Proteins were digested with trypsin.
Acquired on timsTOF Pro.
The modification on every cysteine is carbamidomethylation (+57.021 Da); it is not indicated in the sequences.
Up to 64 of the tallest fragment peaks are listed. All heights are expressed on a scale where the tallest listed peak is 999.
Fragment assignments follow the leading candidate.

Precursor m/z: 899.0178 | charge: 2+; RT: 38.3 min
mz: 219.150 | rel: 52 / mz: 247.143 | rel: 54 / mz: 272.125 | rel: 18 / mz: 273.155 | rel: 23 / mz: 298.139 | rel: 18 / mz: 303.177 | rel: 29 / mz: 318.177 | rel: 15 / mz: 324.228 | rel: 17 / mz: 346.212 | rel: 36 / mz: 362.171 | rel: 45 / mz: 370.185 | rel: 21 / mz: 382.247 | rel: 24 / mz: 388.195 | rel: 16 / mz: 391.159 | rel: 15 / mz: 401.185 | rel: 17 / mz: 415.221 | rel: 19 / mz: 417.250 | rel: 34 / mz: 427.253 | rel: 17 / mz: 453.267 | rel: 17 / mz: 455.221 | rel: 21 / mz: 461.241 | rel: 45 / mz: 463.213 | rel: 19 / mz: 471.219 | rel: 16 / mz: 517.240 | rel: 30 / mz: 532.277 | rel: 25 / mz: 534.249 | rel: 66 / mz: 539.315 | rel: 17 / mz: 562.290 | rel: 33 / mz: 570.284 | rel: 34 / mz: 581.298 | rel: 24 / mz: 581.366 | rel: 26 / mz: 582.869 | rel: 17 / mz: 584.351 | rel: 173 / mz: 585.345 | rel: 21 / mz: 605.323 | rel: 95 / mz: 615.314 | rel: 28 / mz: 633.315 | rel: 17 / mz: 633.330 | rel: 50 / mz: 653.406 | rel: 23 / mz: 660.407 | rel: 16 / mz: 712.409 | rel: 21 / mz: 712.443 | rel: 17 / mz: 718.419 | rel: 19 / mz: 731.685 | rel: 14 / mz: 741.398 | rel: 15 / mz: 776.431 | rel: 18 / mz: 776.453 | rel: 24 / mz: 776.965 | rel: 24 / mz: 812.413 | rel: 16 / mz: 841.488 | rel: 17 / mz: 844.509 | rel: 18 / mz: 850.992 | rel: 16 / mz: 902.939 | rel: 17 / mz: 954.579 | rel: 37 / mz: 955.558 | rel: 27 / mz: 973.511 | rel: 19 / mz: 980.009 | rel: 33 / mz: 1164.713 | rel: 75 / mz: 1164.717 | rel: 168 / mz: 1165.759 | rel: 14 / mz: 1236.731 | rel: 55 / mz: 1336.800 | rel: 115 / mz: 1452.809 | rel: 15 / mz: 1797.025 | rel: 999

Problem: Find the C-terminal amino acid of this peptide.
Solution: Arginine [R].

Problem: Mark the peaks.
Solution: 219.150 [a2] | 247.143 [b2] | 303.177 [y2] | 324.228 [PLL internal] | 346.212 [b3] | 362.171 [FVD internal] | 461.241 [b4] | 562.290 [b5] | 581.366 [PLLEK internal] | 582.869 [y10 2+] | 584.351 [y5] | 615.314 [b6-H2O] | 633.330 [b6] | 712.409 [b13 2+] | 712.443 [y6] | 841.488 [y7] | 954.579 [y8] | 1164.713 [y10] | 1336.800 [y12] | 1797.025 [precursor]

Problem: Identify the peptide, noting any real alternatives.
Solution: VFVDTAPLLEKPLAQR (prob. 99%)

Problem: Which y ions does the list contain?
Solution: y2, y5, y6, y7, y8, y10 and y12.

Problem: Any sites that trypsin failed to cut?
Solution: There are none.

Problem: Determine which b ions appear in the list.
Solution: b2, b3, b4, b5, b6 and b13.

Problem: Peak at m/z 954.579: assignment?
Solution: At m/z 954.579 the ion is y8, which denotes the last 8 residues (LEKPLAQR), charge 1+.